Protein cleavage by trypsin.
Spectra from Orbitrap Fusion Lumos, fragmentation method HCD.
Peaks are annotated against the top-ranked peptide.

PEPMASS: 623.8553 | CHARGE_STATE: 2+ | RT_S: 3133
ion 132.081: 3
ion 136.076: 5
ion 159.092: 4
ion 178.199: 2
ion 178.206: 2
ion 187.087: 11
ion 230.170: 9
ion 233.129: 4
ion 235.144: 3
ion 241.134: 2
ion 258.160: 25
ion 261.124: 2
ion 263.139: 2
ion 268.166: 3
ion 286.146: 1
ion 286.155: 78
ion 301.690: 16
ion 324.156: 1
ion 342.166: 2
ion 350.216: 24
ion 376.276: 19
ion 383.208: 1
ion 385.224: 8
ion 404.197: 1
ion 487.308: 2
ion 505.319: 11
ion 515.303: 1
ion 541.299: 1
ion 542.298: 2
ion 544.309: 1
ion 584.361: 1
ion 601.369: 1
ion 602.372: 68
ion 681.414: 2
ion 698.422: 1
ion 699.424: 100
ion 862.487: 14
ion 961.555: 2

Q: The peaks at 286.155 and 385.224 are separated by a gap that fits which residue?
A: The interval measures 99.069 and matches valine (V), residue mass 99.068.

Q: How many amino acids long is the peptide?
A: It has 8 residues.

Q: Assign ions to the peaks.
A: 136.08 = imm. Y | 159.09 = imm. W | 230.17 = cleaved tag | 233.13 = internal-YP-CO | 235.14 = internal-VY-CO | 258.16 = a_2 | 261.12 = internal-YP | 263.14 = internal-VY | 286.16 = b_2 | 324.16 = internal-PPE | 350.22 = y_4^2 | 376.28 = y_1 | 385.22 = b_3 | 487.31 = y_2-H2O | 505.32 = y_2 | 584.36 = y_3-H2O | 602.37 = y_3 | 681.41 = y_4-H2O | 699.42 = y_4 | 862.49 = y_5 | 961.56 = y_6

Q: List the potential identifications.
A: VWVYPPEK[TMT6plex] (confident, 99%)

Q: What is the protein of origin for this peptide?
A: Hemopexin (Hpx, Q91X72), residues 115 to 122; the same sequence is also encoded elsewhere (other genes: 1).

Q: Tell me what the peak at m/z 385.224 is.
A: The identity of the m/z 385.224 peak is b_3: the first 3 residues (VWV), charge 1+.